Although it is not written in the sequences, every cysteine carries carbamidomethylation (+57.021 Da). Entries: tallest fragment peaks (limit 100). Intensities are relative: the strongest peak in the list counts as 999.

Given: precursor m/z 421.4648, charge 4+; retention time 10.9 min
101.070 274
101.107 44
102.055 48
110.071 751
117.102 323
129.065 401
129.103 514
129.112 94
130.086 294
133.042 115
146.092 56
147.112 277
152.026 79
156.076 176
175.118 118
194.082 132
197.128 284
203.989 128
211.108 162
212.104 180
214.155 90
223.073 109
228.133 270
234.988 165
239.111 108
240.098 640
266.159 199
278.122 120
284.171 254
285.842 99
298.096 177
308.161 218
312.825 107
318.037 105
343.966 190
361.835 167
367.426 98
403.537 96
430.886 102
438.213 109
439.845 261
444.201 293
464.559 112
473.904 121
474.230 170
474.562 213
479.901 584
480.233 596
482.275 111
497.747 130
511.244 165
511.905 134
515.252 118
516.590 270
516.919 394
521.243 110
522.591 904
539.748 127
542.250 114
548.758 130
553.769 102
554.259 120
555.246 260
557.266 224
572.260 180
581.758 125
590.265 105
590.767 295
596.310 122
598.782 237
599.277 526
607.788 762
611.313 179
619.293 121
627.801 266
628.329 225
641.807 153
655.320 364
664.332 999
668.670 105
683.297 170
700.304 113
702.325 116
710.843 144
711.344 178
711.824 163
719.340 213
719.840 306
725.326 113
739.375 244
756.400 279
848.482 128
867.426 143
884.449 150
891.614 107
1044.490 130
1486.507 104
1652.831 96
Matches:
1) VQQLTREQQQCHK, probability 99%
Formula: C68H115N25O23S; Error: -1.0 ppm; Share of listed intensity explained: 37%
Fragment matches: {"101.070": "immonium Q", "101.107": "immonium K", "102.055": "immonium E", "110.071": "immonium H", "129.103": "y1-H2O", "129.112": "immonium R", "130.086": "y1-NH3", "133.042": "immonium C(cam)", "147.112": "y1", "211.108": "b2-NH3", "228.133": "b2", "266.159": "y2-H2O", "278.122": "y4-NH3²⁺", "284.171": "y2", "444.201": "y3", "548.758": "y8-NH3²⁺", "557.266": "y8²⁺", "572.260": "y4", "598.782": "y9-H2O²⁺", "599.277": "y9-NH3²⁺", "607.788": "y9²⁺", "611.313": "b10-H2O²⁺", "655.320": "y10-H2O²⁺", "664.332": "y10²⁺", "683.297": "y5-NH3", "719.840": "y11-NH3²⁺"}

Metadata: Experimental condition: run type: standard. Tandem mass spectra were obtained by HCD. The peptides are synthetic standards.